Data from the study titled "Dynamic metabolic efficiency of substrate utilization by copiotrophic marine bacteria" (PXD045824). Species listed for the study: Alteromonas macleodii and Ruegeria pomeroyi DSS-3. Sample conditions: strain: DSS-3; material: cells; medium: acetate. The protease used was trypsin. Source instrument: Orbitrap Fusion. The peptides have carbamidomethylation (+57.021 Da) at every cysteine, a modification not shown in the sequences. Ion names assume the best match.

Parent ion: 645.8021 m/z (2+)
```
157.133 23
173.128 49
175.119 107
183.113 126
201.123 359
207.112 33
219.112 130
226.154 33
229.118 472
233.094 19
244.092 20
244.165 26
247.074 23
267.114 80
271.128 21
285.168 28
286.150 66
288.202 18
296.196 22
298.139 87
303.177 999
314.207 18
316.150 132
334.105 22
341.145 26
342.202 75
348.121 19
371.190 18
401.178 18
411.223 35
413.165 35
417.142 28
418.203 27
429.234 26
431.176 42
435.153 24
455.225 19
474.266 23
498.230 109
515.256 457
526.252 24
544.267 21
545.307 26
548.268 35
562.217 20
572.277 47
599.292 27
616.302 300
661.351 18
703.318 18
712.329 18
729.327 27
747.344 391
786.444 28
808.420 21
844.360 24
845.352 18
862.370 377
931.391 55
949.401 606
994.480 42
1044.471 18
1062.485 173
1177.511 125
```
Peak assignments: 175.119 = y1 | 303.177 = y2 | 418.203 = y3 | 515.256 = y4 | 616.302 = y5 | 747.344 = y6 | 862.370 = y7 | 949.401 = y8 | 1062.485 = y9 | 1177.511 = y10 | 229.118 = b2 | 342.202 = b3 | 429.234 = b4 | 285.168 = y2-H2O | 286.150 = y2-NH3 | 401.178 = y3-NH3 | 498.230 = y4-NH3 | 729.327 = y6-H2O | 844.360 = y7-H2O | 845.352 = y7-NH3 | 931.391 = y8-H2O | 1044.471 = y9-H2O | 411.223 = b4-H2O | 526.252 = b5-H2O | 201.123 = a2 | 314.207 = a3 | 233.094 = int. MT | 244.092 = int. DQ | 247.074 = int. DM | 298.139 = int. DLS-H2O | 316.150 = int. DLS | 334.105 = int. SDM | 341.145 = int. PDQ | 348.121 = int. DMT | 431.176 = int. DLSD | 435.153 = int. SDMT
Peptide call: LDLSDMTPDQR (0.99)
Modified residues: none; Molecular formula: C52H87N15O21S; Bond coverage: 10 of 10; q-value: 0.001; From protein: 27 kDa outer membrane protein, putative (SPO2591, Q5LQA2)